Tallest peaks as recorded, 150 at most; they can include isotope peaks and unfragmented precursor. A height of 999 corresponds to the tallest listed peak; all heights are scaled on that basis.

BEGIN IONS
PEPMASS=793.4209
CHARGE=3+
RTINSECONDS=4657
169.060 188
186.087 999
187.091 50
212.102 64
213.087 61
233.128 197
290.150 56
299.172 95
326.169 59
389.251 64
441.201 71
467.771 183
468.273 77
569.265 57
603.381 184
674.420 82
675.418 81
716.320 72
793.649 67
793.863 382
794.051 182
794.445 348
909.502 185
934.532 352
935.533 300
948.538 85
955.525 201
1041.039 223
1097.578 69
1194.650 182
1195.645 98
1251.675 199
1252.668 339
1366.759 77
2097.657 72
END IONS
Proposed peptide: ANLPDLDQFLGPYPYATLK(gg)K
ID confidence: 90%
Mods: a diglycine remnant of ubiquitin on K19 | Error: +3.8 ppm | Intensity explained: 55% | Cleavages seen: 8 of 19 | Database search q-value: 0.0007 | Organism: Mus musculus | Order not shown by the fragments: A1-N2, P4-L10, P12-Y13, P14-Y15, T17-L18, K19-K20
Labelled peaks: 389.251 -> y2; 603.381 -> y4; 674.420 -> y5; 934.532 -> y7; 467.771 -> y7^2; 1194.650 -> y9; 1251.675 -> y10; 186.087 -> b2; 299.172 -> b3; 169.060 -> b2-NH3; 213.087 -> PD internal; 326.169 -> LPD internal; 441.201 -> PDLD internal; 716.320 -> PDLDQF internal; 187.091 -> b2 13C; 468.273 -> y7^2 13C; 935.533 -> y7 13C; 1195.645 -> y9 13C

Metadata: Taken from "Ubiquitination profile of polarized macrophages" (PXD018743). The origin of the sample is Mus musculus. Sample details: material: macrophages; treatment: lipopolysaccharide; extract: K-ε-GG ubiquitin remnant peptide enrichment. Peptides were generated by digestion with trypsin. Setup: Q Exactive, HCD.